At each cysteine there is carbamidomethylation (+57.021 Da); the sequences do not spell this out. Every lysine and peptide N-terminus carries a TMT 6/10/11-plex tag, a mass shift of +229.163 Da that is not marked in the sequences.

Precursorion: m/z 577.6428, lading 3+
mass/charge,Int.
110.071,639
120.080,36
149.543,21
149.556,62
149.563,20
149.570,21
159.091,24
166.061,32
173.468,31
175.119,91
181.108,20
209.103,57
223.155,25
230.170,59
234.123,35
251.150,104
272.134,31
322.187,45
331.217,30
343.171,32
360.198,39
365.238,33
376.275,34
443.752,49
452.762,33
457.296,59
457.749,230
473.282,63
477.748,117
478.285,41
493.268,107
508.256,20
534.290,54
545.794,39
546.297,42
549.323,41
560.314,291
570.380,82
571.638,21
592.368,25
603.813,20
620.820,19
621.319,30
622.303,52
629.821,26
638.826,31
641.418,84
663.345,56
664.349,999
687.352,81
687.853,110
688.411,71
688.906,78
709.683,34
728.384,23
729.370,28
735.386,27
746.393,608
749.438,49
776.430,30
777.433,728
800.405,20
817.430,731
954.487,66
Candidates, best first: {"TFADLHAWSIANR": 0.99}
Mods: only the fixed ones | Elemental formula: C76[13C]4H120N21[15N]O21 | Monoisotopic mass: 1729.9103 Da | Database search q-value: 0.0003 | Organism: Chaetomium thermophilum | Stretches of unproven order: A11-N12
Peaks accounted for: 110.071 [imm. H], 120.080 [imm. F], 159.091 [imm. W], 175.119 [y(1)], 181.108 [internal-HA-CO], 209.103 [internal-HA], 223.155 [internal-LH-CO], 230.170 [cleaved tag], 251.150 [internal-LH], 272.134 [y(2)-NH3], 322.187 [internal-LHA], 331.217 [b(1)], 343.171 [y(3)-NH3], 360.198 [y(3)], 457.749 [b(6)^2+], 473.282 [y(4)], 477.748 [y(8)^2+], 478.285 [b(2)], 493.268 [b(7)^2+], 534.290 [y(9)^2+], 549.323 [b(3)], 560.314 [y(5)], 571.638 [prec-H2O^3+], 620.820 [b(9)-H2O^2+], 629.821 [b(9)^2+], 664.349 [b(4)], 728.384 [y(6)-H2O], 729.370 [y(6)-NH3], 746.393 [y(6)], 749.438 [a(5)], 777.433 [b(5)], 800.405 [y(7)-NH3], 817.430 [y(7)], 954.487 [y(8)]

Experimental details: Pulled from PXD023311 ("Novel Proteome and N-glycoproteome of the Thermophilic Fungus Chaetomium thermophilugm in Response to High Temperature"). In terms of species, the sample is from Thermochaetoides thermophila. Sample conditions: strain: CGMCC 3.17990; material: mycelium; medium: CCM medium; time: 3 days growth; temperature: 30, 50 and 55 °C mixed in one TMT set; fraction: 4. Enzyme: trypsin. Spectra were acquired by HCD fragmentation; the instrument was Q Exactive Plus.